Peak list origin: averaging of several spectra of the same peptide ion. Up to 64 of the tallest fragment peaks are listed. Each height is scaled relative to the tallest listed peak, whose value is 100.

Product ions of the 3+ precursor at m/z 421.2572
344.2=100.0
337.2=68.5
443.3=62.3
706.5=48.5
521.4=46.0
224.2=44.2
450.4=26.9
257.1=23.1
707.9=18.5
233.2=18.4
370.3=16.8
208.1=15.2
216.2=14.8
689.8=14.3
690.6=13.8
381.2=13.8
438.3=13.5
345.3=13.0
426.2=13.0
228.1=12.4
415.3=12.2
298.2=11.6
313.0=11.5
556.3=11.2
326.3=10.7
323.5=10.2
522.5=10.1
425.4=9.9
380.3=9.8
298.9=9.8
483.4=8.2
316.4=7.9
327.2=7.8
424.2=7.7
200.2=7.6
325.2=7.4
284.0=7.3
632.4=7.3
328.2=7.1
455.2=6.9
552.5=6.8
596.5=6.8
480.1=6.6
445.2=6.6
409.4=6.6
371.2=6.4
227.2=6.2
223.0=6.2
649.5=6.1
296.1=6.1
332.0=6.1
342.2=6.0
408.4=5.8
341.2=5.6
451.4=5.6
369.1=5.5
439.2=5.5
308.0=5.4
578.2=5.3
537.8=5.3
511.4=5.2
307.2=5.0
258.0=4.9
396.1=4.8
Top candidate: TNQVLGQAL(+6.02)LAK
Estimated probability: 0.99
Modified residues: a heavy SILAC label on L9
Chemical formula: C49[13C]6H98N16O17
Calculated monoisotopic mass: 1260.7497 Da
Cleavages seen: 7 of 11
Source protein: Tryptophan synthase beta chain (trpB, P0A879)
Location: 88-99
Species: Escherichia coli
Residues whose order the peaks leave open: T1-N2, L9-K12
Assignments: y2-H2O = 200.2, b2 = 216.2, b6-H2O 2+ = 298.2, b6 2+ = 307.2, y6 2+ = 325.2, b3 = 344.2, b4-NH3 = 426.2, b4 = 443.3, y4 = 450.4, y4 iso1 = 451.4, y5 = 521.4, y5 iso1 = 522.5, b5 = 556.3, y6 = 649.5, y7 = 706.5

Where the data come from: Sample species: Escherichia coli. Fragmentation type: HCD. Low-resolution MS/MS; allow 0.5 m/z on fragment masses.